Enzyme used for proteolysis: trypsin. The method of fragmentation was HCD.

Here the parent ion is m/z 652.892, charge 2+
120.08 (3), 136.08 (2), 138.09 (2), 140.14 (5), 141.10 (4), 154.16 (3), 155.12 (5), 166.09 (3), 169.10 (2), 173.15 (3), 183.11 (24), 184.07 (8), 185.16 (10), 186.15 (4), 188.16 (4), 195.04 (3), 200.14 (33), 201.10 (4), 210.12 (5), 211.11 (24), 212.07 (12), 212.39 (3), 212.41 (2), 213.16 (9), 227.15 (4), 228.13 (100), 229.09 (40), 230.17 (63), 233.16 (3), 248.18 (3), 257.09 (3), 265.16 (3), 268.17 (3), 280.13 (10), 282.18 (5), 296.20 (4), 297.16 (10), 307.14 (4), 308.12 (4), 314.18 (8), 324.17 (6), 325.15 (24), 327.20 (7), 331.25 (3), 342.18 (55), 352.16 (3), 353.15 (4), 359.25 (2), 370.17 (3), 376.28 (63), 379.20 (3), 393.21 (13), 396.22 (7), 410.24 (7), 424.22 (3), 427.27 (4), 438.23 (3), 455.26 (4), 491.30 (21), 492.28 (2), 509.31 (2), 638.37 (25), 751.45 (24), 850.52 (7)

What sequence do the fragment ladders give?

The neutral mass of the precursor (m/z 652.892, 2+) is 1303.769 Da.

Starting from water plus a proton (19.018), the y series reads from the C-terminus:
y1 376.28: +357.26 = K(+229.16)
y2 491.30: +115.02 = D
y3 638.37: +147.07 = F
y4 751.45: +113.08 = L/I
y5 850.52: +99.07 = V
From the final y ion to the full peptide (MH+): 454.26 = residues left unassigned

The b series is read from the N-terminus and starts from a proton (1.007):
b2 228.13: +227.12 = a gap that could be A + R, or L/I + N, or Q + V
b3 342.18: +114.05 = N
b4 455.26: +113.08 = L/I

The steps fix <227.12>NLVLFDK[+229.1629], where a mass stands for residues that they leave open. L is written for L/I.

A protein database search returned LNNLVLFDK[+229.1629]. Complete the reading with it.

Gap 227.12 -> LN (227.127)
The whole peptide comes to 1303.770 Da, against 1303.769 measured.

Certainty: 0.99
Peak identities: 376.28 (y1); 491.30 (y2); 638.37 (y3); 751.45 (y4); 850.52 (y5); 228.13 (b2); 342.18 (b3); 455.26 (b4); 359.25 (y1-NH3); 210.12 (b2-H2O); 211.11 (b2-NH3); 324.17 (b3-H2O); 325.15 (b3-NH3); 438.23 (b4-NH3); 200.14 (a2); 314.18 (a3); 427.27 (a4); 185.16 (internal-LV-CO); 201.10 (internal-NN-CO); 213.16 (internal-LV); 229.09 (internal-NN); 327.20 (internal-NLV); 120.08 (F immonium); 230.17 (cleaved tag)